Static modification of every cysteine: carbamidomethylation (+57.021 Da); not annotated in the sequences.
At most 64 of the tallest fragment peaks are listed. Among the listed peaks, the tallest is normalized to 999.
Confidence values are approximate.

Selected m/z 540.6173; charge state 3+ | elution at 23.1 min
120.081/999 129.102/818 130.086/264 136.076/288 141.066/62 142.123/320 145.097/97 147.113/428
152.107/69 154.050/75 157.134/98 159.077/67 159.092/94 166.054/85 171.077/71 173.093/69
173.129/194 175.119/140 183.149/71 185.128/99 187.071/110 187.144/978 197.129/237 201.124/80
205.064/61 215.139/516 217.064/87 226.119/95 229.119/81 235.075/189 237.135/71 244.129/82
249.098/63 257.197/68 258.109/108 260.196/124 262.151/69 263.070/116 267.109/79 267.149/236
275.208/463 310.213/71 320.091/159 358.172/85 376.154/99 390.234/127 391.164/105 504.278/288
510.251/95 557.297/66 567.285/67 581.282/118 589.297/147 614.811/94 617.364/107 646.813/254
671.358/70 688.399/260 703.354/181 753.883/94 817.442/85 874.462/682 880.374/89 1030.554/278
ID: ITLN[Deamidated]M[Oxidation]GVGEAINDKK (very strong, 99%)
Modified residues: deamidation on N4 and oxidation on M5; Molecular formula: C68H118N18O25S; Precursor error: +4.0 ppm; Intensity explained: 67%; Backbone bonds with an ion: 13 of 14; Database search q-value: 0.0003; Protein match: Large ribosomal subunit protein uL5 (rplE, B6EPT7); Location: 34-48; Organism: Aliivibrio salmonicida
Peak labels: 147.11 is y1, 275.21 is y2, 390.23 is y3, 504.28 is y4, 617.36 is y5, 688.40 is y6, 817.44 is y7, 874.46 is y8, 1030.55 is y10, 589.30 is y11(2+), 646.81 is y12(2+), 703.35 is y13(2+), 753.88 is y14(2+), 215.14 is b2, 129.10 is y1-H2O, 130.09 is y1-NH3, 257.20 is y2-H2O, 244.13 is y4-NH3(2+), 557.30 is y11-CH4SO(2+), 614.81 is y12-CH4SO(2+), 671.36 is y13-CH4SO(2+), 197.13 is b2-H2O, 310.21 is b3-H2O, 187.14 is a2, 157.13 is int. AI-CO, 159.08 is int. GE-CO, 185.13 is int. AI, 187.07 is int. GE, 201.12 is int. LN[Deamidated]-CO, 205.06 is int. M[Oxidation]G, 229.12 is int. LN[Deamidated], 235.08 is int. N[Deamidated]M[Oxidation]-CO, 258.11 is int. GEA, 263.07 is int. N[Deamidated]M[Oxidation], 320.09 is int. N[Deamidated]M[Oxidation]G, 358.17 is int. NDK, 376.15 is int. LN[Deamidated]M[Oxidation]

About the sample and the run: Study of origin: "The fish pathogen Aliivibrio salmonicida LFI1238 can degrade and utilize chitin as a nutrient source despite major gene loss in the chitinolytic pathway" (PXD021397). organism=Aliivibrio salmonicida LFI1238. The enzyme used for digestion was trypsin. Instrument: Q Exactive (fragmentation by HCD).